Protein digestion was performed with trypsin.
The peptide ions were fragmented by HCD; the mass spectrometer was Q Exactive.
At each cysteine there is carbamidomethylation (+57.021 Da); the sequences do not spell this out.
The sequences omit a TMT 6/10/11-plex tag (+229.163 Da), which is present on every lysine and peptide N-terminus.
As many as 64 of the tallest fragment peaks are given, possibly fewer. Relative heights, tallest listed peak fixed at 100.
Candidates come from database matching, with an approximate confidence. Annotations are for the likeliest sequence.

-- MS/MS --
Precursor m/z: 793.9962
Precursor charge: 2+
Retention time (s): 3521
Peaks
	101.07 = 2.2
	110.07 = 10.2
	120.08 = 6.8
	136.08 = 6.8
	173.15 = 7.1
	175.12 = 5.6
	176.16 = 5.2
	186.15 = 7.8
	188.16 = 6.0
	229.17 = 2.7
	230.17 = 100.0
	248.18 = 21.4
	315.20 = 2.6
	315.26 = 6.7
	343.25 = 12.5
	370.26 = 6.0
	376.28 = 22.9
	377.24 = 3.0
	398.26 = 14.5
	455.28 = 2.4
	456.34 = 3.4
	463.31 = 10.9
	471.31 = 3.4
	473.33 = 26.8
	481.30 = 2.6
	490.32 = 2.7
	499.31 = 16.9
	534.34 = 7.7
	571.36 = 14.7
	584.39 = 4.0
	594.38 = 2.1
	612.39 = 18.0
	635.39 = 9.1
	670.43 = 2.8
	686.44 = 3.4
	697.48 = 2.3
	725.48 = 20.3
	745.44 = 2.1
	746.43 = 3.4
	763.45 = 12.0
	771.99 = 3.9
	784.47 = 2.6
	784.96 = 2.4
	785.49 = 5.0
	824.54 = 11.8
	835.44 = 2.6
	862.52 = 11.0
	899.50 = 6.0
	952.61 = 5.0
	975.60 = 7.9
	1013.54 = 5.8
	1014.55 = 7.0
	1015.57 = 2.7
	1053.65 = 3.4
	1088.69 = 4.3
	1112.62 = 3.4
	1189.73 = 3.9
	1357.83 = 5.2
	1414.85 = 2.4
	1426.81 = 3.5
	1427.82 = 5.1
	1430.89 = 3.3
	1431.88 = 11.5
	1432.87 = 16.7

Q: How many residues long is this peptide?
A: 11 residues.

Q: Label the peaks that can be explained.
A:
376.28  y1 +K
463.31  y2 +S
534.34  y3 +A
635.39  y4 +T
763.45  y5 +Q
862.52  y6 +V
975.60  y7 +L
1088.69  y8 +L
1189.73  y9 +T
398.26  b2 +PA
499.31  b3 +T
612.39  b4 +L
725.48  b5 +L
824.54  b6 +V
952.61  b7 +Q
1053.65  b8 +T
745.44  y5-H2O
746.43  y5-NH3
481.30  b3-H2O
594.38  b4-H2O
370.26  a2
471.31  a3
584.39  a4
697.48  a5
785.49  p-NH3++
101.07  Imm-Q
230.17  intact tag

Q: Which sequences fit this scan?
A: PATLLVQTASK
Chance of being right: 99%